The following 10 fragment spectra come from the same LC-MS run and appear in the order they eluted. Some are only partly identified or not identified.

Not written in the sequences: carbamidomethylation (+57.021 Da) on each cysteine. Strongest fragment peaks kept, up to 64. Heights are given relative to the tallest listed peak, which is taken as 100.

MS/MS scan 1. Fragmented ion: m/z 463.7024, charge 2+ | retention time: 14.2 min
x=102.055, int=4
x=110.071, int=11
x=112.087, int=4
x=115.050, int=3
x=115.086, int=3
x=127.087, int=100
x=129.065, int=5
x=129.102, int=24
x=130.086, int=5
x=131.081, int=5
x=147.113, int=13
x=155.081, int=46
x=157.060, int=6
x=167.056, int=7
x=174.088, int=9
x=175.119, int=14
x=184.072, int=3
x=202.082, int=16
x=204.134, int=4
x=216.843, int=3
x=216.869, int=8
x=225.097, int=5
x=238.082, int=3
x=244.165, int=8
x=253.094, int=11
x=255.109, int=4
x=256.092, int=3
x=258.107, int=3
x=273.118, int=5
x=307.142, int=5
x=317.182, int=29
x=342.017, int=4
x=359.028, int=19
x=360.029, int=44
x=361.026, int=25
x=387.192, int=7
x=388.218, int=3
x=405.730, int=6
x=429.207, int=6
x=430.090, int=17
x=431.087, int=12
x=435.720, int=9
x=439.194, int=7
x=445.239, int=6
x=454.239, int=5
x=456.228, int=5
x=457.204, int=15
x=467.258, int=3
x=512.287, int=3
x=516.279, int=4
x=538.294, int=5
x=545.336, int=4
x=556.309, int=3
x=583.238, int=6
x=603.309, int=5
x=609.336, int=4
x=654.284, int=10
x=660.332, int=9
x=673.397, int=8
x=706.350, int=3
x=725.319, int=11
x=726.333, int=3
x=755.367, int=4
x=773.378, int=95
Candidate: NSAAATS(ph)PK
Assignment confidence: tentative, 55%
Other candidates: NSAAAT(ph)SPK, doubtful, 25%
Positional isomers that this scan does not fully resolve.
What each peak is (first sequence): y1-18 = 129.10, y1-17 = 130.09, y1 = 147.11, a2 = 174.09, b2-18 = 184.07, b2 = 202.08, y2 = 244.17, b3-18 = 255.11, b3-17 = 256.09, b3 = 273.12, y6-98 = 556.31, y6 = 654.28, y7 = 725.32

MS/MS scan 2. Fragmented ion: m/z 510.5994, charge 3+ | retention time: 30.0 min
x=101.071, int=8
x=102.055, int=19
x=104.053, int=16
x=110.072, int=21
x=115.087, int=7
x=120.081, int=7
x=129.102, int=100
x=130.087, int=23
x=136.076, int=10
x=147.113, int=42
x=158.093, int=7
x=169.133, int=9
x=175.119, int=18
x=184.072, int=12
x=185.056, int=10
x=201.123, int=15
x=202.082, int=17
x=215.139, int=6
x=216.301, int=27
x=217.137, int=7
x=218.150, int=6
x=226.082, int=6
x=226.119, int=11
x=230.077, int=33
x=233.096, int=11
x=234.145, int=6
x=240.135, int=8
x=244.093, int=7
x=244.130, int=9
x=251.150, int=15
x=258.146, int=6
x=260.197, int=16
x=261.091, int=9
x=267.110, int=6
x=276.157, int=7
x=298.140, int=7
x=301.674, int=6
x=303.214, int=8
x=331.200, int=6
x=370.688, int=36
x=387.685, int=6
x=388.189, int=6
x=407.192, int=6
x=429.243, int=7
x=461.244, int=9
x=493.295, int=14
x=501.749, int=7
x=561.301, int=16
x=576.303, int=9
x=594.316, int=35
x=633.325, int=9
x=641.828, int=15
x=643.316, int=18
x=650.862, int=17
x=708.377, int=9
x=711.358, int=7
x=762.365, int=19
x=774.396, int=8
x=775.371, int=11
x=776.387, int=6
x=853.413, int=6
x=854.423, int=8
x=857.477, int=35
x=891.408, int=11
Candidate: NDISDKPEKDQLK
Assignment confidence: confident, 99%
What each peak is: Imm-Q = 101.07, Imm-E = 102.06, y1-18 = 129.10, y1-17 = 130.09, y1 = 147.11, a2 = 202.08, b2 = 230.08, y2 = 260.20, y7^2 = 429.24, y8^2 = 493.30, y10^2 = 594.32, y11^2 = 650.86, y12^2 = 708.38, y7 = 857.48

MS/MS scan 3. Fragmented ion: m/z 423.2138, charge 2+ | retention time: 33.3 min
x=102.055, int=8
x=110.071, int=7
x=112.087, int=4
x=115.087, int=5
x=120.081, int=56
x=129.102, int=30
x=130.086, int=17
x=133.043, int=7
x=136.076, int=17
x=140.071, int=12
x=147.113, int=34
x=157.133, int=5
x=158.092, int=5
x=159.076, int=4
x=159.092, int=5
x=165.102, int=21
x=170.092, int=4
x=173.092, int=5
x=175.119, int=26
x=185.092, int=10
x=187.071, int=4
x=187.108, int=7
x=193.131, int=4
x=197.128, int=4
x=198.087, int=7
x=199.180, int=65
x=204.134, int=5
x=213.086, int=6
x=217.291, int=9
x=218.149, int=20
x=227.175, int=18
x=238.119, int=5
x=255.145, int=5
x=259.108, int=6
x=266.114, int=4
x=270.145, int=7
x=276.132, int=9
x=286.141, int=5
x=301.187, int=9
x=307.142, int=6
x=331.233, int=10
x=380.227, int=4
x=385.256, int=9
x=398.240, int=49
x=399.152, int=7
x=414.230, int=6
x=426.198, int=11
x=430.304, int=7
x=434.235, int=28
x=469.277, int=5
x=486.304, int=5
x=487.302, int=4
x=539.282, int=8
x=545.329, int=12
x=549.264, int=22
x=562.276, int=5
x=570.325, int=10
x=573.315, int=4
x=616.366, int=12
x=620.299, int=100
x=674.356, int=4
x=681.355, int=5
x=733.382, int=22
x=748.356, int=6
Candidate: QS(-h2o)VELCK
Assignment confidence: doubtful, 35%
What each peak is: Imm-E = 102.06, y1-18 = 129.10, y1-17 = 130.09, Imm-C(cam) = 133.04, y1 = 147.11, a2 = 170.09, b2 = 198.09, y2 = 307.14, b4 = 426.20, b5 = 539.28

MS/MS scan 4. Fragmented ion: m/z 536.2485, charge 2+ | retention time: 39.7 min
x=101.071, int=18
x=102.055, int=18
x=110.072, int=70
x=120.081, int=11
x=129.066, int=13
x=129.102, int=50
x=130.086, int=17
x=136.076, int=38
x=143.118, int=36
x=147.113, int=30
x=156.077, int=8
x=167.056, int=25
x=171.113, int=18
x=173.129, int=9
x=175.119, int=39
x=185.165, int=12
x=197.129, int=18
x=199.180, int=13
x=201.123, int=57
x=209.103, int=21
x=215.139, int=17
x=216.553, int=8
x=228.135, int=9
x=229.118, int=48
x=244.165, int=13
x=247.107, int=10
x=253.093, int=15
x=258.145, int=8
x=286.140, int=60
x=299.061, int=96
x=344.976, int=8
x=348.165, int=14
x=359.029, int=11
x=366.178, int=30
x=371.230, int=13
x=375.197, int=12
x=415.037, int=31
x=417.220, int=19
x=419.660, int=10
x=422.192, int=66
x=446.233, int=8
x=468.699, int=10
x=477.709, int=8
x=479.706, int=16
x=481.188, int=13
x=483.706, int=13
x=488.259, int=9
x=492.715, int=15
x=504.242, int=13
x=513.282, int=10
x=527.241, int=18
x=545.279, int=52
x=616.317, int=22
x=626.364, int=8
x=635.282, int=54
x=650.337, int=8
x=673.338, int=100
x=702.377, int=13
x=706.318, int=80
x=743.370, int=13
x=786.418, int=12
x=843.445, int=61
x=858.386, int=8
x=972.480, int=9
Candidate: LDHAMEAER
Assignment confidence: confident, 99%
What each peak is: Imm-E = 102.06, Imm-H = 110.07, y1 = 175.12, a2 = 201.12, b2 = 229.12, b3-18 = 348.17, b3 = 366.18, y3 = 375.20, y7^2 = 422.19, y8^2 = 479.71, y4 = 504.24, precursor-18^2 = 527.24, y5 = 635.28, y6 = 706.32

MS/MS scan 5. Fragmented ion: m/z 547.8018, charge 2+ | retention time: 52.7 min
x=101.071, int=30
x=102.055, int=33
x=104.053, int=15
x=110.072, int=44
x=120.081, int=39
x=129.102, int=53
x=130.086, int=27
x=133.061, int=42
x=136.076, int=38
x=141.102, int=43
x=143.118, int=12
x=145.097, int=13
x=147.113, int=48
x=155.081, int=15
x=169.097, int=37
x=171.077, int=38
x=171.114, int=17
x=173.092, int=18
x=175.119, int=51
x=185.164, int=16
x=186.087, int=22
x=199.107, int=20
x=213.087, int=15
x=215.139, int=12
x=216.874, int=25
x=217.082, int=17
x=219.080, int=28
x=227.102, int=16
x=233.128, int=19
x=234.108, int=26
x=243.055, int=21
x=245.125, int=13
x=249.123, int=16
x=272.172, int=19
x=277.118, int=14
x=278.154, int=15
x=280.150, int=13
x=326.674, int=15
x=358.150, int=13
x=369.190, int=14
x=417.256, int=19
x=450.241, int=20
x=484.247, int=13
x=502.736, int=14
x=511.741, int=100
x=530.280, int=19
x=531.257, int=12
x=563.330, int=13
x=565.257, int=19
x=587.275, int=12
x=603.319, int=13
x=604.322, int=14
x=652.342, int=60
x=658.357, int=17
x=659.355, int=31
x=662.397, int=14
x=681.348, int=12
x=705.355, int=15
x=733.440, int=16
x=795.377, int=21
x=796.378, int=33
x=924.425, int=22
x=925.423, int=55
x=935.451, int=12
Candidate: LQAHLVAQTN
Assignment confidence: fairly confident, 85%
What each peak is: Imm-Q = 101.07, Imm-H = 110.07, y1 = 133.06, y2-17 = 217.08, y2 = 234.11, b4 = 450.24, b5 = 563.33, b6 = 662.40, b7 = 733.44

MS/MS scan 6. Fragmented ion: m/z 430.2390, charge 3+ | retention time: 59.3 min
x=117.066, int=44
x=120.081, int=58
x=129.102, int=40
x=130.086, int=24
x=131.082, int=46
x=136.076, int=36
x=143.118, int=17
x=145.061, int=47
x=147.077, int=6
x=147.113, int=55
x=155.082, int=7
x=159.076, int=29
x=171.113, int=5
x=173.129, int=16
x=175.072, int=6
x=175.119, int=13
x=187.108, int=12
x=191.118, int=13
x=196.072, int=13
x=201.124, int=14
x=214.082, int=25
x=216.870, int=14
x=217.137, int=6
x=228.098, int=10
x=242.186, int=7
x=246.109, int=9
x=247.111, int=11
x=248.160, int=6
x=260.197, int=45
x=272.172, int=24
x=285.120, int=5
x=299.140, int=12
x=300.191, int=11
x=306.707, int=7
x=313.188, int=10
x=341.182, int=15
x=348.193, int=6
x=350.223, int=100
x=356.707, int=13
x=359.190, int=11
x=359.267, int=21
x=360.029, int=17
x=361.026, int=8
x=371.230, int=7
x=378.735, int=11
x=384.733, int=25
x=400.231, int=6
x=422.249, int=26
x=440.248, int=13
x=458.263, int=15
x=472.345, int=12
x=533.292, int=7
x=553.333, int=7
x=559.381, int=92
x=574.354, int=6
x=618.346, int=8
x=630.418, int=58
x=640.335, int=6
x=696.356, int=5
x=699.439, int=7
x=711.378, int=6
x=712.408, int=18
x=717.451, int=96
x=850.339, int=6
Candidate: SASLFAPSKPQR
Assignment confidence: leaning, 70%
What each peak is: Imm-F = 120.08, a2 = 131.08, b2 = 159.08, y1 = 175.12, b3-18 = 228.10, b3 = 246.11, b4-18 = 341.18, y6-17^2 = 348.19, y6^2 = 356.71, b4 = 359.19, y3 = 400.23, y6 = 712.41

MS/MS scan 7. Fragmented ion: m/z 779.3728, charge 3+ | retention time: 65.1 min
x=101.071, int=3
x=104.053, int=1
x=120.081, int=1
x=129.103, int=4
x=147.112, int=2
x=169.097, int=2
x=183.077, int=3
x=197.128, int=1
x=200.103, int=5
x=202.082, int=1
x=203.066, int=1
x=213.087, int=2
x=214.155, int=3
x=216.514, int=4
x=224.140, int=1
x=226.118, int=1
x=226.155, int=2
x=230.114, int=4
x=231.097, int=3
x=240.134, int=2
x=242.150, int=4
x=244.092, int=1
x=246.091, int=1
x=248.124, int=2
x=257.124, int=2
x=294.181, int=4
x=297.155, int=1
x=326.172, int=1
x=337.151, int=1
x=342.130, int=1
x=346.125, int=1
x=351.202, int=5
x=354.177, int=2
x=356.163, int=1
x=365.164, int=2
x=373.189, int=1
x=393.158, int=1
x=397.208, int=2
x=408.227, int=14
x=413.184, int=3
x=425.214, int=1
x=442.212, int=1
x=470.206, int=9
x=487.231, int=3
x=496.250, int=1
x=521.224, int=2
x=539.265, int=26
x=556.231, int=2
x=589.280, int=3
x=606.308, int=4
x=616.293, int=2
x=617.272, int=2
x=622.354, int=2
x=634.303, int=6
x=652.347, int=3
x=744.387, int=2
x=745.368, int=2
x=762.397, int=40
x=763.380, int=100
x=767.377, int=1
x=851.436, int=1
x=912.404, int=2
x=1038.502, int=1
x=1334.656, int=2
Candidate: AQGPAASAEEPKPVEAPAANSDQT
Assignment confidence: fairly confident, 90%
What each peak is: Imm-Q = 101.07, b2-17 = 183.08, b2 = 200.10, y2-18 = 230.11, y2-17 = 231.10, y2 = 248.12, b3 = 257.12, b4-17 = 337.15, y3-17 = 346.13, b4 = 354.18, b5 = 425.21, b6 = 496.25, b16^2 = 767.38, b10 = 912.40

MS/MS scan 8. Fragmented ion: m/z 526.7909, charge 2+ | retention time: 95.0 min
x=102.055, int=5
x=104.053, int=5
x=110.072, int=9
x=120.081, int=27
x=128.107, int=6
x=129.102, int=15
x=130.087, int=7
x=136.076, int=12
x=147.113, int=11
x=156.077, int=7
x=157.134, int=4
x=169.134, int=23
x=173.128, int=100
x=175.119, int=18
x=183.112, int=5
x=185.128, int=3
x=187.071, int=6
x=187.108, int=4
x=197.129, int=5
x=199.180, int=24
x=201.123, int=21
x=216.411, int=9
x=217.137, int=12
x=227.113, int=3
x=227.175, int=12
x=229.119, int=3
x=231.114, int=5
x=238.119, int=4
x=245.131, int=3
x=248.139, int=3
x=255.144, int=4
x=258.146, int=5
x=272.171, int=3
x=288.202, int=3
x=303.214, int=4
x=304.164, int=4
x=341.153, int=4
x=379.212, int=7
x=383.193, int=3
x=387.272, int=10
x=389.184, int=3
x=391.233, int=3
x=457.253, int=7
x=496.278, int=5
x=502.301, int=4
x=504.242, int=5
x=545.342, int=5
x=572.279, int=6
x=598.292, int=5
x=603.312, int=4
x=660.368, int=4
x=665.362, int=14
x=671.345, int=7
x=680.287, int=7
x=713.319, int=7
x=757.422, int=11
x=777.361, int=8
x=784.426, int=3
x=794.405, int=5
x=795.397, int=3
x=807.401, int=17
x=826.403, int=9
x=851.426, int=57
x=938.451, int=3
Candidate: LLLDSGINAH
Assignment confidence: fairly confident, 85%
What each peak is: Imm-H = 110.07, y1 = 156.08, a2 = 199.18, y2 = 227.11, b2 = 227.18, y3 = 341.15, y6 = 598.29, y7 = 713.32, y8 = 826.40

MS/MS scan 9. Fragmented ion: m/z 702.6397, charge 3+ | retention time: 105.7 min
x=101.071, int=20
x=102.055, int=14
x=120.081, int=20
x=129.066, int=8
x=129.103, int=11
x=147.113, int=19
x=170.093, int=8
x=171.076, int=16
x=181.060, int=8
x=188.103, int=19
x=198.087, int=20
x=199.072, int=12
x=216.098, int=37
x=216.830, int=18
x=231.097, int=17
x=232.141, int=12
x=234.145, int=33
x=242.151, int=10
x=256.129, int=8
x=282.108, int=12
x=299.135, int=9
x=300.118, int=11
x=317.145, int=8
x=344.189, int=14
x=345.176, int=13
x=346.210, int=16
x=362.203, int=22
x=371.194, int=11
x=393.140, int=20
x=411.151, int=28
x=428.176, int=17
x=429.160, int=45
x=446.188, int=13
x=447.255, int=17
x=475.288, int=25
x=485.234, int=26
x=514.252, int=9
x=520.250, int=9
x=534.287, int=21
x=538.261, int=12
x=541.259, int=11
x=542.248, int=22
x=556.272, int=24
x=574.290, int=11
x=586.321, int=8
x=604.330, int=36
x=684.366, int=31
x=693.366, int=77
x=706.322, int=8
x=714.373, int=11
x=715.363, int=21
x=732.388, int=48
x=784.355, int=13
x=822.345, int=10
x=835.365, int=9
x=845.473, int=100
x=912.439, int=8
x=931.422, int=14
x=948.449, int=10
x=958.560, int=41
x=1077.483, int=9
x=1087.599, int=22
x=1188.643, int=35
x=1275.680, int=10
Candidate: unassigned

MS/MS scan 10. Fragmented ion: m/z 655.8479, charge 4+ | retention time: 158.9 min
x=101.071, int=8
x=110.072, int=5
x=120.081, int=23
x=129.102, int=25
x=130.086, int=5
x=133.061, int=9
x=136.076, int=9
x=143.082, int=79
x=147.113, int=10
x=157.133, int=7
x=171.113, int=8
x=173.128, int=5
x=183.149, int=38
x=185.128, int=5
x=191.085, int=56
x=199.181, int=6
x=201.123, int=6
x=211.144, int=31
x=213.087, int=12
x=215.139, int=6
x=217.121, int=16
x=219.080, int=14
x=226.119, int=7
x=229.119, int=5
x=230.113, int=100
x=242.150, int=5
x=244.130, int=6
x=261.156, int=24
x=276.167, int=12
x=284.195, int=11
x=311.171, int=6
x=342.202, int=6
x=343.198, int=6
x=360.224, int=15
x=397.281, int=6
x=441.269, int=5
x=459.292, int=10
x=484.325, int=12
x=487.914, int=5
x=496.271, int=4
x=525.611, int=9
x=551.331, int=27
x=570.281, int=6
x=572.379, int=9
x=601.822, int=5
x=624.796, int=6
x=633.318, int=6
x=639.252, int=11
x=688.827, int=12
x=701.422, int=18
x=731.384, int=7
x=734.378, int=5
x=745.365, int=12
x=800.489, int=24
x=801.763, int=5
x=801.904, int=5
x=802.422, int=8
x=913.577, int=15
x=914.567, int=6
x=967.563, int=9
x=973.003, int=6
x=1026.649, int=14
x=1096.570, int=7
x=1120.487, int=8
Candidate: SMPLIGDHQDEDKQLIVELVVNK
Assignment confidence: confident, 99%
What each peak is: Imm-Q = 101.07, Imm-H = 110.07, y1-18 = 129.10, y1-17 = 130.09, y1 = 147.11, a2 = 191.09, b2 = 219.08, y2-17 = 244.13, y2 = 261.16, int(LIG) = 284.20, y6-18^2 = 342.20, y3-17 = 343.20, y3 = 360.22, int(VELV) = 441.27, y4 = 459.29, y5 = 572.38, y6 = 701.42, y19^3 = 731.38, y7 = 800.49, y8 = 913.58, y9 = 1026.65, y19^2 = 1096.57

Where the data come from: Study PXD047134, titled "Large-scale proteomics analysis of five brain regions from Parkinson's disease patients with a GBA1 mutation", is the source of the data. The sample was prepared from Homo sapiens. Sample details: material: brain tissue; clinical group: idiopathic Parkinson's disease. Protein digestion was performed with trypsin. Fragmentation was carried out by HCD, with Q Exactive HF as the instrument.